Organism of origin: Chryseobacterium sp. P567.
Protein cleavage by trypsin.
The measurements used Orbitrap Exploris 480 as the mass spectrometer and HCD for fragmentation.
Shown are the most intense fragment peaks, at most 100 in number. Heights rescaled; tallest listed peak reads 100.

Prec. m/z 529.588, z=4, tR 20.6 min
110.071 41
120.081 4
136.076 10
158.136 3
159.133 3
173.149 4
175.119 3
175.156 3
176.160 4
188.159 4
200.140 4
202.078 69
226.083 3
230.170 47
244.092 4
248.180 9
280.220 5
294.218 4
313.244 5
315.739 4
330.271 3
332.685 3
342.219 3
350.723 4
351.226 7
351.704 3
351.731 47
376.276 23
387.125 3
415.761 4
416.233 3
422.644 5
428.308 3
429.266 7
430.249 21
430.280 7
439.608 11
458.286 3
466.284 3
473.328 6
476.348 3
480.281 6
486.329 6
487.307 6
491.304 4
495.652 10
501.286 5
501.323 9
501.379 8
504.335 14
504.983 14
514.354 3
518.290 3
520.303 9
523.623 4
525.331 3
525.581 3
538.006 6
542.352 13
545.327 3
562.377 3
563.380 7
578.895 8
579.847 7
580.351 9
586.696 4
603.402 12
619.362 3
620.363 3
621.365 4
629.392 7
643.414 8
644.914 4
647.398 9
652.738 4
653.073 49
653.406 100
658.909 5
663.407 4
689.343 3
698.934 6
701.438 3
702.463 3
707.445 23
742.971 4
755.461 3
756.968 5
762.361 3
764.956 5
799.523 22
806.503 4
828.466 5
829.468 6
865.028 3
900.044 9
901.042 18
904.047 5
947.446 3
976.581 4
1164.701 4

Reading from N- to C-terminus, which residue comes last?
Lysine [K].

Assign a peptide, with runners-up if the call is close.
#1 [+229.1629]-K[+229.1629]DQEK[+229.1629]PVVQK[+229.1629] - 0.99

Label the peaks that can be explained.
intact tag (230.170); b1 2+ (294.218); b2 2+ (351.731); y1 (376.276); b3 2+ (415.761); b5 3+ (439.608); b4 2+ (480.281); y2-NH3 (487.307); y2 (504.335); b7 3+ (504.983); parent-NH3 4+ (525.331); parent-NH3 4+ iso1 (525.581); b8 3+ (538.006); y6 2+ (578.895); y3 (603.402); y7 2+ (643.414); b5 2+ (658.909); b2 (702.463); b6 2+ (707.445); b7 2+ (756.968); y9 2+ (764.956); y5 (799.523); b8 2+ (806.503)

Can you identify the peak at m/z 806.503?
Assignment for m/z 806.503: b8 2+, i.e. the first 8 residues (KDQEKPVV), charge 2+.

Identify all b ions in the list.
b1, b2, b3, b4, b5, b6, b7 and b8.